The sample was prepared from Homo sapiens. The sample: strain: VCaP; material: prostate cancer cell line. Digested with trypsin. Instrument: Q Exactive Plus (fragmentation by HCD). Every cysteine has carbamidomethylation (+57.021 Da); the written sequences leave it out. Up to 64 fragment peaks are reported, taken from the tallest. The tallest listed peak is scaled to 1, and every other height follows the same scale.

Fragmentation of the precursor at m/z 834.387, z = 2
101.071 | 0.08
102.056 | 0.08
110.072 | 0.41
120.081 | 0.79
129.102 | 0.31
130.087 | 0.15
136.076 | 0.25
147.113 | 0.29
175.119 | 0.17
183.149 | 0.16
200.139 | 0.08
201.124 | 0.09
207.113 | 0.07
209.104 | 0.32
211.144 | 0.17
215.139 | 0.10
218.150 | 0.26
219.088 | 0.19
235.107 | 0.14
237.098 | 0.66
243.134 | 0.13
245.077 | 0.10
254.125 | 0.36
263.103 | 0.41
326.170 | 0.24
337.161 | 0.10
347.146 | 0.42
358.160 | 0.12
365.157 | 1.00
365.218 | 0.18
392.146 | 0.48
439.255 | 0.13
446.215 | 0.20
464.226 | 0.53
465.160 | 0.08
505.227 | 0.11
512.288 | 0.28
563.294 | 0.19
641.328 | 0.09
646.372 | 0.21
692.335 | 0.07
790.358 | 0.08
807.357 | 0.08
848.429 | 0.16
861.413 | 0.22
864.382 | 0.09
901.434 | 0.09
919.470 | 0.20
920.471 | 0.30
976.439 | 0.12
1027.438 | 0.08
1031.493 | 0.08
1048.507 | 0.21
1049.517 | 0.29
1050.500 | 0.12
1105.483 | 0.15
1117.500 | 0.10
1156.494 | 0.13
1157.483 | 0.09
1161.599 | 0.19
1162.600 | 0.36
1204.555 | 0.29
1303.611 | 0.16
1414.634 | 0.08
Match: (+27.99)-AHQVVEDGYEFFAK
Posterior probability: 0.70
Other contenders: other (confidence 0.30)
Measured neutral mass: 1666.759 Da
Fragment ions:
147.113 y1
218.150 y2
365.218 y3
512.288 y4
641.328 y5
861.413 y7
976.439 y8
1105.483 y9
1204.555 y10
1303.611 y11
237.098 b2
365.157 b3
464.226 b4
563.294 b5
692.335 b6
807.357 b7
864.382 b8
1027.438 b9
1156.494 b10
129.102 y1-H2O
130.087 y1-NH3
200.139 y2-H2O
201.124 y2-NH3
1414.634 y12-NH3
219.088 b2-H2O
347.146 b3-H2O
446.215 b4-H2O
505.227 b9-H2O++
209.104 a2
337.161 a3
245.077 internal ED
465.160 internal EDGY
101.071 Imm-Q
102.056 Imm-E
110.072 Imm-H
120.081 Imm-F
136.076 Imm-Y